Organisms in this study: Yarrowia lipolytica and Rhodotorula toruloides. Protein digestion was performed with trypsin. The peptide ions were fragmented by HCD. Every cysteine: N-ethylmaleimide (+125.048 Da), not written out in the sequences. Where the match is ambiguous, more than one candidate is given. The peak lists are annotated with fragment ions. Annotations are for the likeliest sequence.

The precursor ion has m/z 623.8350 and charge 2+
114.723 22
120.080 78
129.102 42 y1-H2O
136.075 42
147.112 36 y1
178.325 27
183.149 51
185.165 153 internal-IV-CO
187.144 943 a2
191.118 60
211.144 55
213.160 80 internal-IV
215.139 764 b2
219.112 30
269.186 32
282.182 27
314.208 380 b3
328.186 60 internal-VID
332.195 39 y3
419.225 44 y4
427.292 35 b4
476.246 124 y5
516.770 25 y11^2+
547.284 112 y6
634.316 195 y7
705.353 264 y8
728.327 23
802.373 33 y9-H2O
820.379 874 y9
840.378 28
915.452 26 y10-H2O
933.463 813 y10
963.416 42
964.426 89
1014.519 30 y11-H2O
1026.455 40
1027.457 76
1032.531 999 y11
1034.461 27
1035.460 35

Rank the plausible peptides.
TIVIDASAGSGQK - confident

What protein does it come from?
RHTO0S06e09164g1_1 (RHTO0S_06e09164g, A0A061B337, Rhodotorula toruloides), residues 86 to 98 (not unique: other genes encoding it, 2).

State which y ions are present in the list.
y1, y3, y4, y5, y6, y7, y8, y9, y10 and y11.

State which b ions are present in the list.
b2, b3 and b4.